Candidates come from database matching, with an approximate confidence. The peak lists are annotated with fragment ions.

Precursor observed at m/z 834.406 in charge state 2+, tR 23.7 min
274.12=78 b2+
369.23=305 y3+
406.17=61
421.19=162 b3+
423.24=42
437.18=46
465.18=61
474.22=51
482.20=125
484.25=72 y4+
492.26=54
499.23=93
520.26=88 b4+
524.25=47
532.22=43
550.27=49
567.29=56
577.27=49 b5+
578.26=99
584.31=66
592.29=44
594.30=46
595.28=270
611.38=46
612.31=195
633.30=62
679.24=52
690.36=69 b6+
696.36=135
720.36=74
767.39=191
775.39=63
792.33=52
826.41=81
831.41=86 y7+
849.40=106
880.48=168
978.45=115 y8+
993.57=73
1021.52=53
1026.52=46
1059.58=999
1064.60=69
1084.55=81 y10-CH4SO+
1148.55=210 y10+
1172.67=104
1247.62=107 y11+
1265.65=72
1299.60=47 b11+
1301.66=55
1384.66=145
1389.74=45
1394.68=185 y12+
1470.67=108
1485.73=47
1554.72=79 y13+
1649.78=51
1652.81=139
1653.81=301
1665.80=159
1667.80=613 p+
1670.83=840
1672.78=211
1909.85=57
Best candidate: LC(cam)FVGLM(ox)SM(ox)IDPPR
Confidence in the match: 99%
Next best: none
Modifications: carbamidomethylation on C2, oxidation on M7 and oxidation on M9; Molecular formula: C72H118N18O21S3; Theoretical neutral mass: 1666.7881 Da; Matched intensity: 28%; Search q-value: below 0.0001; Observed mass: 1666.797 Da; Order not fixed by the main ion series: S8-I10, P12-R14

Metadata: This one is from Mus musculus. Sample conditions: extract: BONCAT-labelled protein enrichment (DBCO beads). enzyme=trypsin. Measurements were performed with timsTOF Pro as the instrument.